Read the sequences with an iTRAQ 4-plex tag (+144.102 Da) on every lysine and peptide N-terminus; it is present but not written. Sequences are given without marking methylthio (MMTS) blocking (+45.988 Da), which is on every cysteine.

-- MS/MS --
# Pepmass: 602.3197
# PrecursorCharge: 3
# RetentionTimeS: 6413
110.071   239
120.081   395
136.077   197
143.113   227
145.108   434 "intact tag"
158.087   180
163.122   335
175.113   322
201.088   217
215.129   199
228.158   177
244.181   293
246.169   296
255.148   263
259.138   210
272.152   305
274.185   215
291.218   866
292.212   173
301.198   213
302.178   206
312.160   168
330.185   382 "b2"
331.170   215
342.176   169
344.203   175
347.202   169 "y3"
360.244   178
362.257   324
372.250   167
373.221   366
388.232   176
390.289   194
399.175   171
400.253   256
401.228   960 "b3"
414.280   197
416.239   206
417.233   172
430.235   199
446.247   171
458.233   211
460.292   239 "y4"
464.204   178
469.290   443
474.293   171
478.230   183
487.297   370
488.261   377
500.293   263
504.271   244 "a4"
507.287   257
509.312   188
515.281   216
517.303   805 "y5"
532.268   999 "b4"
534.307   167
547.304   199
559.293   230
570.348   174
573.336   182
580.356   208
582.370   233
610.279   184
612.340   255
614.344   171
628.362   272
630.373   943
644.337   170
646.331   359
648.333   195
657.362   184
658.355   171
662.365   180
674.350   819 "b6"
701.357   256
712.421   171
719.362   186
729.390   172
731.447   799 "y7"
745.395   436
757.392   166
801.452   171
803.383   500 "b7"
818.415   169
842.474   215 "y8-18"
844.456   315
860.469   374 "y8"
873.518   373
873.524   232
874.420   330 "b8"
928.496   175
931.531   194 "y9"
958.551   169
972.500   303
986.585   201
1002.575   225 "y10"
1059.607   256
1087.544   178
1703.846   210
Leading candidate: NAAMAAEAAETLGITAR (high)
Calculated mass: 1803.9271 Da
Precursor error: +5.6 ppm
Backbone bonds with an ion: 11 of 16
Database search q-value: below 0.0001
Residues the ladder does not order: N1-A2, T11-L12, T15-R17

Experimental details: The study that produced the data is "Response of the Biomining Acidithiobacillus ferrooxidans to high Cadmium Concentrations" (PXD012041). organism=Acidithiobacillus ferrooxidans ATCC 53993. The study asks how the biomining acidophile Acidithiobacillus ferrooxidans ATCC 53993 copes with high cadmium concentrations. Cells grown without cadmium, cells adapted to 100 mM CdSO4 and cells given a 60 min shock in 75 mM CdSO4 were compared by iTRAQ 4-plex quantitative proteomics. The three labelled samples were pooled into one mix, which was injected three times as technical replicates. The sample: strain: ATCC 53993; material: cells; itraq mix: control (114), adapted to 100 mM CdSO4 (115), 60 min shock in 75 mM CdSO4 (116). Cleavage enzyme: trypsin. Acquisition was done on TripleTOF 5600.